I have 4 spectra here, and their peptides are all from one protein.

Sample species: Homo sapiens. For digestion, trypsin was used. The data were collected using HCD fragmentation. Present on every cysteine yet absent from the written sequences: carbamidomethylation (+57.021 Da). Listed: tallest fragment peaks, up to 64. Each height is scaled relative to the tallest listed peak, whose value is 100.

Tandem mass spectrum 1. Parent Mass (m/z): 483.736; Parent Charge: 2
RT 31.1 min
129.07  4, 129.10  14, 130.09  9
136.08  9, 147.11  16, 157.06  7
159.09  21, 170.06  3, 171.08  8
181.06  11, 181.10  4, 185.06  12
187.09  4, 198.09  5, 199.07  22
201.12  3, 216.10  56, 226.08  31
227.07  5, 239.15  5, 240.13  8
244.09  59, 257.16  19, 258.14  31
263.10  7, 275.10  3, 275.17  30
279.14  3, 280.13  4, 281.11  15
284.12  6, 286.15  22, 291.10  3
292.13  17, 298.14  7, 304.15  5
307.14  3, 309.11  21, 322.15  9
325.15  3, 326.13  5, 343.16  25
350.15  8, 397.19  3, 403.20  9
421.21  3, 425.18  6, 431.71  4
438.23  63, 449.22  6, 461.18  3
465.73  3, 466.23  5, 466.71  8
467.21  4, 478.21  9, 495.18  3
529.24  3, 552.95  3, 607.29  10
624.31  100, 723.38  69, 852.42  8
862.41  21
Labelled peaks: 147.11 (y1) | 275.17 (y2) | 438.23 (y3) | 624.31 (y4) | 723.38 (y5) | 852.42 (y6) | 244.09 (b2) | 343.16 (b3) | 529.24 (b4) | 129.10 (y1-H2O) | 130.09 (y1-NH3) | 257.16 (y2-H2O) | 258.14 (y2-NH3) | 421.21 (y3-NH3) | 607.29 (y4-NH3) | 304.15 (y4-NH3(2+)) | 226.08 (b2-H2O) | 227.07 (b2-NH3) | 325.15 (b3-H2O) | 326.13 (b3-NH3) | 216.10 (a2) | 286.15 (internal VW) | 292.13 (internal YQ) | 322.15 (internal WY-CO) | 350.15 (internal WY) | 449.22 (internal VWY) | 478.21 (internal WYQ) | 136.08 (Y immonium) | 159.09 (W immonium)
Rank 1: NEVWYQK
Certainty: near certain

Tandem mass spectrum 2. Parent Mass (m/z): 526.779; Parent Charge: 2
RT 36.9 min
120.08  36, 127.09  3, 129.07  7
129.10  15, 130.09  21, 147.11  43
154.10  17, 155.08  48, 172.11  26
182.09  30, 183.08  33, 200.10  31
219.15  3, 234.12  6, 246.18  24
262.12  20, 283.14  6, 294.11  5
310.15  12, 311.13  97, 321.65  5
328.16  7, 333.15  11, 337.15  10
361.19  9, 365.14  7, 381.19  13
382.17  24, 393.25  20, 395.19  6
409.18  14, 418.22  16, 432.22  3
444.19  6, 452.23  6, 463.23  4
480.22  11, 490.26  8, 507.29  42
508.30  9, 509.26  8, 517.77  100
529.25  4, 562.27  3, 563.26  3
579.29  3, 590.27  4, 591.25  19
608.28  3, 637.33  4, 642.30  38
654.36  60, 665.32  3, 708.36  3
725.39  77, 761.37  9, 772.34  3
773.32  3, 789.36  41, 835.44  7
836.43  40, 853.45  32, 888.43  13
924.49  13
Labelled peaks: 147.11 (y1) | 246.18 (y2) | 393.25 (y3) | 507.29 (y4) | 654.36 (y5) | 725.39 (y6) | 853.45 (y7) | 924.49 (y8) | 200.10 (b2) | 328.16 (b3) | 129.10 (y1-H2O) | 130.09 (y1-NH3) | 490.26 (y4-NH3) | 637.33 (y5-NH3) | 708.36 (y6-NH3) | 836.43 (y7-NH3) | 182.09 (b2-H2O) | 183.08 (b2-NH3) | 310.15 (b3-H2O) | 311.13 (b3-NH3) | 381.19 (b4-H2O) | 382.17 (b4-NH3) | 642.30 (b6-H2O) | 789.36 (b7-H2O) | 888.43 (b8-H2O) | 172.11 (a2) | 517.77 (precursor-H2O(2+)) | 234.12 (internal FN-CO) | 262.12 (internal FN) | 333.15 (internal AFN) | 361.19 (internal NFV) | 409.18 (internal FNF) | 480.22 (internal AFNF) | 120.08 (F immonium)
Rank 1: QAQAFNFVK
Certainty: near certain

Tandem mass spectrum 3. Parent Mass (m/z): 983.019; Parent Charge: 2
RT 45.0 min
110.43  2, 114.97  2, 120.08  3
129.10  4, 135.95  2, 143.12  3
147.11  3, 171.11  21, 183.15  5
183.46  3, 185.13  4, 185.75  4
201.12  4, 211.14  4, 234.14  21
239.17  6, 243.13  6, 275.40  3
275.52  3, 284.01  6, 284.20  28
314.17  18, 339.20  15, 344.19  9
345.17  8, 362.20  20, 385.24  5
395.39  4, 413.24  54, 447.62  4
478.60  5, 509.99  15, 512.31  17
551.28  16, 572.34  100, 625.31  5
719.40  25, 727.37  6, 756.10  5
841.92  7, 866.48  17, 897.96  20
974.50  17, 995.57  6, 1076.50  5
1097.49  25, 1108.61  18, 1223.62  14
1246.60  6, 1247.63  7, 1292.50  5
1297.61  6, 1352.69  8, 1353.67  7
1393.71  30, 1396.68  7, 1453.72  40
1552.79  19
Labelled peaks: 147.11 (y1) | 234.14 (y2) | 362.20 (y3) | 572.34 (y5) | 719.40 (y6) | 866.48 (y7) | 1108.61 (y9) | 1352.69 (y11) | 1453.72 (y12) | 727.37 (y12(2+)) | 1552.79 (y13) | 897.96 (y15(2+)) | 171.11 (b2) | 284.20 (b3) | 413.24 (b4) | 512.31 (b5) | 1393.71 (b12) | 129.10 (y1-H2O) | 344.19 (y3-H2O) | 345.17 (y3-NH3) | 143.12 (a2) | 385.24 (a4) | 974.50 (precursor-NH3(2+)) | 183.15 (internal PI-CO) | 185.13 (internal AL) | 201.12 (internal VT) | 211.14 (internal PI) | 243.13 (internal LE) | 314.17 (internal ALE) | 339.20 (internal PIQ) | 120.08 (F immonium)
Rank 1: VALEVTEDNKFFPIQSK
Certainty: near certain

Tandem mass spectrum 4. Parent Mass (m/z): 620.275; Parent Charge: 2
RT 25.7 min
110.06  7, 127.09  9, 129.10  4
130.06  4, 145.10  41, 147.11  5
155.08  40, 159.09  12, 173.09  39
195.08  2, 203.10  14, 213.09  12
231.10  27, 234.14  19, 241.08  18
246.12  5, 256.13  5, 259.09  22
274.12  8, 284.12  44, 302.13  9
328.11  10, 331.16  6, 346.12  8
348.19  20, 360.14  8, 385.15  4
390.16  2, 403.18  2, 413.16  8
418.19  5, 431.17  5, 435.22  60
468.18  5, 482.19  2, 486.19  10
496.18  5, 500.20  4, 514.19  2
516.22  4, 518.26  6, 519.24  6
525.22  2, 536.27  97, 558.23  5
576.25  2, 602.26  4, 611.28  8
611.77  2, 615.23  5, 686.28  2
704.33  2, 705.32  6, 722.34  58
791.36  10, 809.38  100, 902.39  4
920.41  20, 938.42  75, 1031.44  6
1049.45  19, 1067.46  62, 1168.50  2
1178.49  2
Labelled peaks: 147.11 (y1) | 234.14 (y2) | 348.19 (y3) | 435.22 (y4) | 536.27 (y5) | 722.34 (y6) | 809.38 (y7) | 938.42 (y8) | 1067.46 (y9) | 1168.50 (y10) | 173.09 (b2) | 302.13 (b3) | 431.17 (b4) | 129.10 (y1-H2O) | 331.16 (y3-NH3) | 418.19 (y4-NH3) | 518.26 (y5-H2O) | 519.24 (y5-NH3) | 704.33 (y6-H2O) | 705.32 (y6-NH3) | 791.36 (y7-H2O) | 920.41 (y8-H2O) | 1049.45 (y9-H2O) | 155.08 (b2-H2O) | 284.12 (b3-H2O) | 413.16 (b4-H2O) | 500.20 (b5-H2O) | 686.28 (b6-H2O) | 145.10 (a2) | 403.18 (a4) | 611.28 (precursor-H2O(2+)) | 611.77 (precursor-NH3(2+)) | 203.10 (internal TE-CO) | 213.09 (internal TE-H2O) | 231.10 (internal TE) | 241.08 (internal EE-H2O) | 246.12 (internal SW-CO) | 259.09 (internal EE) | 274.12 (internal SW) | 328.11 (internal EES-H2O) | 346.12 (internal EES) | 360.14 (internal TEE) | 390.16 (internal TSNS) | 159.09 (W immonium)
Rank 1: ATEESWTSNSK
Certainty: near certain

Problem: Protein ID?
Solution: DNA-directed primase/polymerase protein (PRIMPOL, Q96LW4).

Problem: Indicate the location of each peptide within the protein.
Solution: QAQAFNFVK (48-56), ATEESWTSNSK (238-248), VALEVTEDNKFFPIQSK (302-318), NEVWYQK (439-445).

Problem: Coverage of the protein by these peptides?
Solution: They cover 44 of 560 residues (8%).